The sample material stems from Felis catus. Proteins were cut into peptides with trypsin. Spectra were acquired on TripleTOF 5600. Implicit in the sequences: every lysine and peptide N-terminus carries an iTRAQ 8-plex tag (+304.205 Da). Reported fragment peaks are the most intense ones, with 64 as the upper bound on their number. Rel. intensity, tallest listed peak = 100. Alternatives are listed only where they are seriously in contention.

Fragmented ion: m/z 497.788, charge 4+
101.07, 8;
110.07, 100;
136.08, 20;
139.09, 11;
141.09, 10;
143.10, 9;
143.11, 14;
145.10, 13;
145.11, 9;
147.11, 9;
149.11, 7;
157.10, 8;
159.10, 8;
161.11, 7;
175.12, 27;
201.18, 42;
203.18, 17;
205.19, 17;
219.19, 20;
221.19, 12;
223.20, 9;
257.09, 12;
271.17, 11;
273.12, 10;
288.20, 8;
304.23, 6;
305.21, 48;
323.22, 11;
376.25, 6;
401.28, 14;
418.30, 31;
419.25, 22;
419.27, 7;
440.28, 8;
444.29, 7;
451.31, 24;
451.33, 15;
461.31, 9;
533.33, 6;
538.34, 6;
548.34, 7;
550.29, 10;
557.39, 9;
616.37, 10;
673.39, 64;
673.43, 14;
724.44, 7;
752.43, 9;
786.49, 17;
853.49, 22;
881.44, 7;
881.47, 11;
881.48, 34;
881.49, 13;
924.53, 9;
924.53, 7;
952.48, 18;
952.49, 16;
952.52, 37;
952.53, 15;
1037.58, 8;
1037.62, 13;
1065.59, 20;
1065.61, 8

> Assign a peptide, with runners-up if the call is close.
- RYQEALHLGSQLLR [0.99]

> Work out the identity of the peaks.
immonium Q at 101.07, immonium H at 110.07, immonium Y at 136.08, y(1) at 175.12, y(2)-NH3 at 271.17, internal GSQ at 273.12, y(2) at 288.20, y(3) at 401.28, b(1) at 461.31, y(5) at 616.37, y(6) at 673.39, a(3) at 724.44, b(3) at 752.43, y(7) at 786.49, a(4) at 853.49, b(4) at 881.48, b(5) at 952.52, b(6) at 1065.61

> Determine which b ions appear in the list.
b1, b3, b4, b5 and b6.

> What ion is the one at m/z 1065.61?
For m/z 1065.61, the assignment is b(6): the first 6 residues (RYQEAL), charge 1+.

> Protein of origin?
PCI domain-containing protein (PSMD11, A0ABI7XZ17), residues 142 to 155.